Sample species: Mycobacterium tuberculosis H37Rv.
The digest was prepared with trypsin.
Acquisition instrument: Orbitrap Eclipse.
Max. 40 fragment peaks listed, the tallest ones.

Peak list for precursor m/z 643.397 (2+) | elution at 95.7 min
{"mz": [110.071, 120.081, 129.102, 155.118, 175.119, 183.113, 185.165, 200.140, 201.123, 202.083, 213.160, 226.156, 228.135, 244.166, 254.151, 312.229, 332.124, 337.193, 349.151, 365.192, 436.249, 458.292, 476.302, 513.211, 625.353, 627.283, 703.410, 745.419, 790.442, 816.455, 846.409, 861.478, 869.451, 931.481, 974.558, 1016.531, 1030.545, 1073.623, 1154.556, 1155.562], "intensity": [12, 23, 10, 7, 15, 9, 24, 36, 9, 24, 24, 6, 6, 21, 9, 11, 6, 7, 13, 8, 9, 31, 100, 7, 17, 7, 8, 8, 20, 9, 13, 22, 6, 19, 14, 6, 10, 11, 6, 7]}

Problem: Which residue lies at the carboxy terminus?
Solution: Arginine, i.e. R.

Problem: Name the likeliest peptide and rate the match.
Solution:
  LVVLASGTGSLLR, probability 0.99

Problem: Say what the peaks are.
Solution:
y(1) 175.119
a(2) 185.165
b(2) 213.160
b(3) 312.229
y(7) 703.410
y(8) 790.442
y(9) 861.478
y(10) 974.558
y(11) 1073.623

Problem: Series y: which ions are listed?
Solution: y1, y7, y8, y9, y10 and y11.

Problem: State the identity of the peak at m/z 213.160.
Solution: The ion b(2) accounts for m/z 213.160: the first 2 residues (LV), charge 1+.

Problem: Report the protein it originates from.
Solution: Phosphoribosylglycinamide formyltransferase (purN, P9WHM5), residues 15 to 27.